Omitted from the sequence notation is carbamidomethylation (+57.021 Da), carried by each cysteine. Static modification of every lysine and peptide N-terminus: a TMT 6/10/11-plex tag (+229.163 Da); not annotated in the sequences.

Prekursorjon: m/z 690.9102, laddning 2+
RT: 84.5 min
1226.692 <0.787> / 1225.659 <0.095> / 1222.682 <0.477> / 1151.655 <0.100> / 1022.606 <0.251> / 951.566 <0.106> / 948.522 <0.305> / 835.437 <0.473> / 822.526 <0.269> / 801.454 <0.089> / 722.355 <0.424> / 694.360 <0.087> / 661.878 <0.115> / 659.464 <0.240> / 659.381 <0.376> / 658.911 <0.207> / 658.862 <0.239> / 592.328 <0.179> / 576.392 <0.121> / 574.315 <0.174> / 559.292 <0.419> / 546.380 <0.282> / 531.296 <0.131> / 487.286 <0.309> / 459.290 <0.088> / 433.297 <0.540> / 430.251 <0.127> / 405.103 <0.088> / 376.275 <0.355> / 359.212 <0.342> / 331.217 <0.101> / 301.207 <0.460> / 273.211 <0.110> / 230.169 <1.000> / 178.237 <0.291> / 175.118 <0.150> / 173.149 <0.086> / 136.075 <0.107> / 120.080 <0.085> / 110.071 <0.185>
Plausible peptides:
- EAEYLIGK, probability 99%
Mods: only the fixed ones | Chemical formula: C58[13C]8H107N11[15N]2O18 | Calculated monoisotopic mass: 1379.8066 Da | Mass error: -0.6 ppm | Bonds covered: 7 of 7 | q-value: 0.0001 | Organism: Felis catus | Precursor neutral mass: 1379.806 Da | Order not fixed by the main ion series: none
Fragment ions: {"y1": 376.275, "y2": 433.297, "y3": 546.380, "y4": 659.464, "y5": 822.526, "y6": 951.566, "y7": 1022.606, "b1": 359.212, "b2": 430.251, "b3": 559.292, "b4": 722.355, "b5": 835.437, "b6": 948.522, "a1": 331.217, "a3": 531.296, "a4": 694.360, "Y immonium": 136.075, "whole tag": 230.169}

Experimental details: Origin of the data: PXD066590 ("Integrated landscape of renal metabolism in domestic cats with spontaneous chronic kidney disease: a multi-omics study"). Organism(s): Felis catus. Experimental condition: material: kidney cortex. Protease: trypsin. Data acquired on Orbitrap Fusion Lumos.